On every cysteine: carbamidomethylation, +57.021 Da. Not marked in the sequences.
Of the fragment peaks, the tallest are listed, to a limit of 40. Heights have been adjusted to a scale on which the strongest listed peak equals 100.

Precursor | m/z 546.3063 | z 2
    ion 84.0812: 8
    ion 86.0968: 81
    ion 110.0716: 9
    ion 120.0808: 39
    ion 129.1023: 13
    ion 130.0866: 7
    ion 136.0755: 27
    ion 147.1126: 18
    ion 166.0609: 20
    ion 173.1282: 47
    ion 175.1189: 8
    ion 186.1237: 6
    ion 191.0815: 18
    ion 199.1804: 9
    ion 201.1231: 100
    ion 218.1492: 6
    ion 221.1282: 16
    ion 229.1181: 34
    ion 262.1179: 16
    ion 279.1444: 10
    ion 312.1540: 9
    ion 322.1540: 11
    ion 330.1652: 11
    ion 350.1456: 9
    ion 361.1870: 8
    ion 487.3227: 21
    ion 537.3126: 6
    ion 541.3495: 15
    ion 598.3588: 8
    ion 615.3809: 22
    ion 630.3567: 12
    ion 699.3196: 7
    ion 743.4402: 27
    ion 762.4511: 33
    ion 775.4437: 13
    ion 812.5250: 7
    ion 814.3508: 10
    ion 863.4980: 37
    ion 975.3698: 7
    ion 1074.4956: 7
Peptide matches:
1. DLTFQGGLLK, 99%
Mods: none | Elemental formula: C50H82N12O15 | Precursor error: -3.9 ppm | Explained intensity: 57% | Cleavages seen: 5 of 9 | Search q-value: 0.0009
Labelled peaks:
84.0812: imm K-NH3
86.0968: imm L/I
120.0808: imm F
129.1023: y1-H2O+
130.0866: y1-NH3+
147.1126: y1+
201.1231: a2+
229.1181: b2+
312.1540: b3-H2O+
330.1652: b3+
487.3227: y5+
598.3588: y6-NH3+
615.3809: y6+
762.4511: y7+
863.4980: y8+

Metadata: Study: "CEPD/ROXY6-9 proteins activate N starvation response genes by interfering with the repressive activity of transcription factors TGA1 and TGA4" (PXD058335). The sample originates from Arabidopsis thaliana. Conditions of this sample: strain: Col-0; material: root; treatment: biotin 150 µM, 1 h; extract: streptavidin pull-down of biotinylated proteins. The protease here was trypsin. Instrument | Q Exactive HF. Peaks come from MaxQuant's processed lists, in which most multiply charged fragments are given as 1+.